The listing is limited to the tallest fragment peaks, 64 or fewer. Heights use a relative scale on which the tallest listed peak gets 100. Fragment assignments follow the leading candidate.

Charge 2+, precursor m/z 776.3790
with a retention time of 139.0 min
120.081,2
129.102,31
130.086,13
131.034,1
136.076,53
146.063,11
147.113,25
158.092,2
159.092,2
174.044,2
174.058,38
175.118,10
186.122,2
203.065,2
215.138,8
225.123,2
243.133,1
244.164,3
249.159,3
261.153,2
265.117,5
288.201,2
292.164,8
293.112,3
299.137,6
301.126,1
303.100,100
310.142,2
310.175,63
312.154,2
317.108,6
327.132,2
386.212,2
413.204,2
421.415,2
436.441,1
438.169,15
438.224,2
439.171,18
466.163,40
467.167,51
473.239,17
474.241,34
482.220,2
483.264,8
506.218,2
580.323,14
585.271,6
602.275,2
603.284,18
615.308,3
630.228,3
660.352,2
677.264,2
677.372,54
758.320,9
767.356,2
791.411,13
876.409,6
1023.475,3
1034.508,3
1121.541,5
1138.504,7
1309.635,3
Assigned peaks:
- y1, 175.12
- y3, 386.21
- y4, 483.26
- y5, 580.32
- y6, 677.37
- y7, 791.41
- y9, 1034.51
- y10, 1121.54
- y12, 1309.64
- b2, 243.13
- y1-NH3, 158.09
- y6-NH3, 660.35
- y11-NH3 2+, 603.28
- b2-H2O, 225.12
- b3-H2O, 312.15
- b4-H2O, 413.20
- a2, 215.14
- W immonium, 159.09
Peptide: ELSTSGWNPPPPNR
Probability: 0.99
PTMs: none
Molecular formula: C68H102N20O22
Mass error: -2.8 ppm
Share of listed intensity explained: 20%
Source protein: Clu domain-containing protein (TRIADDRAFT_28748, B3S4I9)
Location: 153-166
Stretches of unproven order: E1-L2, S3-T4, G6-W7, P12-N13

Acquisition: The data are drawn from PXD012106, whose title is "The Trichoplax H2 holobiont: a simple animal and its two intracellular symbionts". Organism(s): Trichoplax sp. H2. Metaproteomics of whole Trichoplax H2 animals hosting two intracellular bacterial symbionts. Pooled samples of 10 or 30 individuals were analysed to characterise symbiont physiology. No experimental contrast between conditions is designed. Recorded for this sample: material: whole animals. The digesting enzyme was trypsin. Precursors were fragmented using HCD; instrument: Q Exactive.